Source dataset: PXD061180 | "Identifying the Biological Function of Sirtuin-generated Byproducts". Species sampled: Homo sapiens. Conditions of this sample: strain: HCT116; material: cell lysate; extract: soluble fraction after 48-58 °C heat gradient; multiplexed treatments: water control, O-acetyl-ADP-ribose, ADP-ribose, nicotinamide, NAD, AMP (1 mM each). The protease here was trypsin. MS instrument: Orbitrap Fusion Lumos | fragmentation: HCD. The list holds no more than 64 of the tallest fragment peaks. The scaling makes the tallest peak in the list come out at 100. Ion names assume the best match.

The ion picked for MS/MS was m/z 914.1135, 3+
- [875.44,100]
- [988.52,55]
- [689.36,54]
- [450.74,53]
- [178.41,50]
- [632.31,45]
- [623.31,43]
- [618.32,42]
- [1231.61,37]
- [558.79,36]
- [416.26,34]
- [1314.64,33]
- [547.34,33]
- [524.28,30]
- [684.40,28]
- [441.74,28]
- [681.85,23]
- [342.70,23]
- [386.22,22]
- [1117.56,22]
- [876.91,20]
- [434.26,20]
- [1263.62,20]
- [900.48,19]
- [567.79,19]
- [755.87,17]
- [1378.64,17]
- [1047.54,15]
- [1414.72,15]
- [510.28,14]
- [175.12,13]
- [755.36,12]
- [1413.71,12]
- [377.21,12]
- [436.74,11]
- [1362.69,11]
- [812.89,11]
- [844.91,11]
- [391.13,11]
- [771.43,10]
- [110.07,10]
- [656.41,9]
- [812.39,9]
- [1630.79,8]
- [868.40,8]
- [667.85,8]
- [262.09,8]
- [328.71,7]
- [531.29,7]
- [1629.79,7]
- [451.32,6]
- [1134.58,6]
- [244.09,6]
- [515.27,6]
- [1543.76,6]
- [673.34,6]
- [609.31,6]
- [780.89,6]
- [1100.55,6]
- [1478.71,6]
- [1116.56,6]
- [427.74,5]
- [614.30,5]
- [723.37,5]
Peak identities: 110.07: immonium H | 175.12: y1 | 244.09: int(NE) | 262.09: int(M[Oxidation]N) | 342.70: b3 2+ | 377.21: b4-H2O 2+ | 386.22: b4 2+ | 391.13: int(M[Oxidation]NE) | 416.26: y3 | 434.26: b1 | 441.74: b5-H2O 2+ | 450.74: b5 2+ | 515.27: b6-H2O 2+ | 524.28: b6 2+ | 531.29: y4 | 547.34: b2 | 558.79: b7-H2O 2+ | 567.79: b7 2+ | 618.32: y5 | 623.31: b8-H2O 2+ | 632.31: b8 2+ | 656.41: a3 | 681.85: b9 2+ | 684.40: b3 | 689.36: y6 | 755.36: b10 2+ | 755.87: b10 2+ isotope | 771.43: b4 | 812.39: b11 2+ | 812.89: b11 2+ isotope | 868.40: b12-NH3 2+ | 875.44: y7 | 876.91: b12 2+ | 900.48: b5 | 988.52: y8 | 1047.54: b6 | 1116.56: b7-H2O | 1117.56: y9 | 1134.58: b7 | 1231.61: y10 | 1263.62: b8 | 1314.64: y11-CH4SO | 1362.69: b9 | 1378.64: y11 | 1413.71: y12-CH4SO | 1414.72: y12-CH4SO isotope | 1629.79: y14-CH4SO | 1630.79: y14-CH4SO isotope
Candidate: [TMTpro]-ELHSEFSEVM[Oxidation]NEIWASDQIR
Confidence: very high, 99%
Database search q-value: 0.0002
Source protein: Trifunctional enzyme subunit alpha, mitochondrial (HADHA, P40939)
Location: 67-86
Stretches of unproven order: Q18-I19